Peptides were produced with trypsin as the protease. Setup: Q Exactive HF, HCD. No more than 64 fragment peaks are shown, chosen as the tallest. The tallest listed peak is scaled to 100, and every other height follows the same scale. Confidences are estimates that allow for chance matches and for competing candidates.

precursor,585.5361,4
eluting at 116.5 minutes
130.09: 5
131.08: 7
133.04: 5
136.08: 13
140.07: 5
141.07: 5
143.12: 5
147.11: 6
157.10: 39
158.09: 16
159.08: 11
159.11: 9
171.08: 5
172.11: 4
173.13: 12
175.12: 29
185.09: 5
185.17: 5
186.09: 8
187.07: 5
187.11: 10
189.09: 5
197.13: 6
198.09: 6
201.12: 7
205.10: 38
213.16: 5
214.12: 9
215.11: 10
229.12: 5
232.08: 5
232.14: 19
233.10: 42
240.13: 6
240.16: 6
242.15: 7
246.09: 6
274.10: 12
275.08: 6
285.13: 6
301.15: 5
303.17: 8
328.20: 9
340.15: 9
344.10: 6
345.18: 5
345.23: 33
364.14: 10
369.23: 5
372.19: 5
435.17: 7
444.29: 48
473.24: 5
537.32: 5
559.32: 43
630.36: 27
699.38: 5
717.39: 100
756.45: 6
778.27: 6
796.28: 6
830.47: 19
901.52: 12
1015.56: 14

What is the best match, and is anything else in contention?
1) TMMAC[+57.0215]GGSIQTSVNALSADVLGR, probability 0.99

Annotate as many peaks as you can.
175.12,y_1+
232.14,y_2+
345.23,y_3+
444.29,y_4+
559.32,y_5+
630.36,y_6+
717.39,y_7+
830.47,y_8+
901.52,y_9+
1015.56,y_10+
233.10,b_2+
364.14,b_3+
435.17,b_4+
796.28,b_8+
158.09,y_1-NH3+
215.11,y_2-NH3+
328.20,y_3-NH3+
699.38,y_7-H2O+
778.27,b_8-H2O+
205.10,a_2+
131.08,SA-CO internal
141.07,SA-H2O internal
159.08,SA internal
159.11,SV-CO internal
171.08,TS-H2O internal
173.13,SI-CO internal
185.17,VL-CO internal
186.09,NA internal
187.07,AD internal
187.11,SV internal
189.09,TS internal
201.12,SI internal
213.16,VL internal
214.12,VN internal
232.08,AC[+57.0215] internal
242.15,IQ internal
274.10,SAD internal
275.08,C[+57.0215]GG internal
301.15,SVN internal
372.19,SVNA internal
133.04,C(cam) immonium

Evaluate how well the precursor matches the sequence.
m/z calculated: 585.5343. Resulting error: +3.1 ppm.

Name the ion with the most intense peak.
The peak at m/z 717.39 is y_7+: the last 7 residues (SADVLGR), charge 1+.